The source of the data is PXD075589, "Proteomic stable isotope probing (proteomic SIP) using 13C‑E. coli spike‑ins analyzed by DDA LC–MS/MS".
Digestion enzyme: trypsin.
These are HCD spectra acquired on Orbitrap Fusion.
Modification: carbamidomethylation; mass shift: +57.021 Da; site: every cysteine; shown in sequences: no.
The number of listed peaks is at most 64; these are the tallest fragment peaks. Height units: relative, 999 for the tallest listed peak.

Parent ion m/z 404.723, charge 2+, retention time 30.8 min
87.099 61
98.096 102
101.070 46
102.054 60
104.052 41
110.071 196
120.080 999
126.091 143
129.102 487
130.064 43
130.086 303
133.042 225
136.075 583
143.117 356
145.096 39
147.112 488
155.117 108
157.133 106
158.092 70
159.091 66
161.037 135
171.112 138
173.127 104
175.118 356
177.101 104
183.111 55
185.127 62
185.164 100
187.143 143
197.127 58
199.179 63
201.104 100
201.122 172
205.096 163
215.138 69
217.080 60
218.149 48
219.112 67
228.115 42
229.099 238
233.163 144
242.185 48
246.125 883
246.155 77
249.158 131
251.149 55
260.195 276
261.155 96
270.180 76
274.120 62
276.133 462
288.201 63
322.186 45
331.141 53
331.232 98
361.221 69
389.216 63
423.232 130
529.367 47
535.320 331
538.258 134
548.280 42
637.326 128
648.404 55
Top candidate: CIGFAIK
Est. probability: 99%
Formula: C37H61N9O9S
Intensity explained: 47%
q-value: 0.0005
Precursor neutral mass: 807.431 Da
What each peak is: 120.080 = immonium F; 129.102 = y1-H2O; 130.086 = y1-NH3; 133.042 = a1; 147.112 = y1; 242.185 = y2-H2O; 246.125 = a2; 260.195 = y2; 274.120 = b2; 276.133 = internal GFA; 331.141 = b3; 331.232 = y3; 389.216 = internal IGFA; 535.320 = y5; 648.404 = y6